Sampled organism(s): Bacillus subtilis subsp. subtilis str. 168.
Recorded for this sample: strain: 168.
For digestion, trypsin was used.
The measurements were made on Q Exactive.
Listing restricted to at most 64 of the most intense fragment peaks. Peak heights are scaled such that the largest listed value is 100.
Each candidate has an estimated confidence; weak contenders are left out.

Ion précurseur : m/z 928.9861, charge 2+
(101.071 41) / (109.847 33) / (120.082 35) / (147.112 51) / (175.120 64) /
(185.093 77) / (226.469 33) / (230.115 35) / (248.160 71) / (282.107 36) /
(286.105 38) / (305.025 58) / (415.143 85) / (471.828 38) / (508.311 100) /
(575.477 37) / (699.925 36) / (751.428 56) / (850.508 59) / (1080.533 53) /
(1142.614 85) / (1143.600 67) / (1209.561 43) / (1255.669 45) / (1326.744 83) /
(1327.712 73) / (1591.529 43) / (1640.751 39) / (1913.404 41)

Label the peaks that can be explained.
mz,ion
147.112,y1
248.160,y2
508.311,y4
751.428,y7
850.508,y8
1142.614,y10
1255.669,y11
1326.744,y12
230.115,b2
415.143,b4-NH3
101.071,a1
120.082,immonium F

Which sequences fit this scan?
QTDSVALYEVGSVFLTK [0.99]

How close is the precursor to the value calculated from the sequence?
The error is +0.5 ppm, given a calculated m/z of 928.9856.

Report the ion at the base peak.
The ion observed at m/z 508.311 is y4. It represents the last 4 residues (FLTK), charge 1+.

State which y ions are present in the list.
y1, y2, y4, y7, y8, y10, y11 and y12.

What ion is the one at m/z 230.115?
The ion b2 gives the peak at m/z 230.115; it corresponds to the first 2 residues (QT), charge 1+.